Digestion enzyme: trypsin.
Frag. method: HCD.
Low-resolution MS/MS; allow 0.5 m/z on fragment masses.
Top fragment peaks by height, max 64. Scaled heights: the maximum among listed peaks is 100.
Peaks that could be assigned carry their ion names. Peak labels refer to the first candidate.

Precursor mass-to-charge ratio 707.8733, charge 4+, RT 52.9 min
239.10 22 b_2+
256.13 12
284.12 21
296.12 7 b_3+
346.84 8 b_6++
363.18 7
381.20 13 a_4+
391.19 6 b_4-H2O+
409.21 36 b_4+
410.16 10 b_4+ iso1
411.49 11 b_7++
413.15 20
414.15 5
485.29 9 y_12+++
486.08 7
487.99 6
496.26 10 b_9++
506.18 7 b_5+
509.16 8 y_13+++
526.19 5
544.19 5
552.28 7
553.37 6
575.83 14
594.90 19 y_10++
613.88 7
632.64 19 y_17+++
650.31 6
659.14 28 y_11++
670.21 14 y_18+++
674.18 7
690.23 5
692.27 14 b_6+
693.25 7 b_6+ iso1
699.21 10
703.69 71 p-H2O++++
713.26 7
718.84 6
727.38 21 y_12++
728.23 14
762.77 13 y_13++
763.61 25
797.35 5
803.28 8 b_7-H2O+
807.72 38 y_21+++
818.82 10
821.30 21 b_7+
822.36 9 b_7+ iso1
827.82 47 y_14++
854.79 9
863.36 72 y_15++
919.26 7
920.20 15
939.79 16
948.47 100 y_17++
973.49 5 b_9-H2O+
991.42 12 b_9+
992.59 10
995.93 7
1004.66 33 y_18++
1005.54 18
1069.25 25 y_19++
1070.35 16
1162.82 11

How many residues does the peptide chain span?
It has 25 residues.

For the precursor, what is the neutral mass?
The value is 2827.464 Da, the product of (m/z − 1.00728) and 4.

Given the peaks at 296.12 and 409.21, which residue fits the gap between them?
A gap of 113.09 fits leucine or isoleucine (L/I), residue mass 113.08.

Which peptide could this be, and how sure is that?
HTGLPWELGLAEAHQTLMLNGLRDR - 99%

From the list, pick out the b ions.
b2, b3, b4, b5, b6, b7 and b9.

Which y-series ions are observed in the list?
y10, y11, y12, y13, y14, y15, y17, y18, y19 and y21.

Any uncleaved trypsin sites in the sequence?
No cut occurred after R23, so the count is 1.